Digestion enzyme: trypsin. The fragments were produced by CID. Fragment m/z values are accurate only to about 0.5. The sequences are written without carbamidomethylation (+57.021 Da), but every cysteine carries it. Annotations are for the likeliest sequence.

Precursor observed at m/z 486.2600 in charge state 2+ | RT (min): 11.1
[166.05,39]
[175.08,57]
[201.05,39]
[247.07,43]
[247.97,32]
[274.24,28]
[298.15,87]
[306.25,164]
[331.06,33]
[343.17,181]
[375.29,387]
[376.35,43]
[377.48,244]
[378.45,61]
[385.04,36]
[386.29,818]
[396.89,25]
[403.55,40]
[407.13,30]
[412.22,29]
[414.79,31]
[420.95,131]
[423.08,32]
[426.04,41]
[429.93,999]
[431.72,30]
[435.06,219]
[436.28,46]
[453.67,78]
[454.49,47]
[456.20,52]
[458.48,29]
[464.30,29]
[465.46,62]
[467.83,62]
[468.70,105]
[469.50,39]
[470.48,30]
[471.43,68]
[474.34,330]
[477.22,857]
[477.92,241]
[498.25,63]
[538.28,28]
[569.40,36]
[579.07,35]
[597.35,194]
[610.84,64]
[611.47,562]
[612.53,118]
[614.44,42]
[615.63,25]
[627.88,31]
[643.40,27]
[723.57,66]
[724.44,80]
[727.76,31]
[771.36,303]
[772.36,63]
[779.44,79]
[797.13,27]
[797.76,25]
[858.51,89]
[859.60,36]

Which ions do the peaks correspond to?
y1 at 175.08, y2 at 274.24, y5++ at 306.25, b3-H2O at 343.17, y3 at 375.29, y3 iso1 at 376.35, y6-H2O++ at 377.48, y6++ at 386.29, y7-H2O++ at 420.95, y7++ at 429.93, y4 at 474.34, prec-H2O++ at 477.22, b4 at 498.25, b5 at 597.35, y5 at 611.47, y5 iso1 at 612.53, y6 at 771.36, y6 iso1 at 772.36, b7-H2O at 779.44, y7 at 858.51, y7 iso1 at 859.60

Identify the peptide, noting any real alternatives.
1. ISCHVTVR	99%

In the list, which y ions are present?
y1, y2, y3, y4, y5, y6 and y7.

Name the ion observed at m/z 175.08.
At m/z 175.08: y1, corresponding to the last residue (R), charge 1+.

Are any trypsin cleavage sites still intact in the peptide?
None present.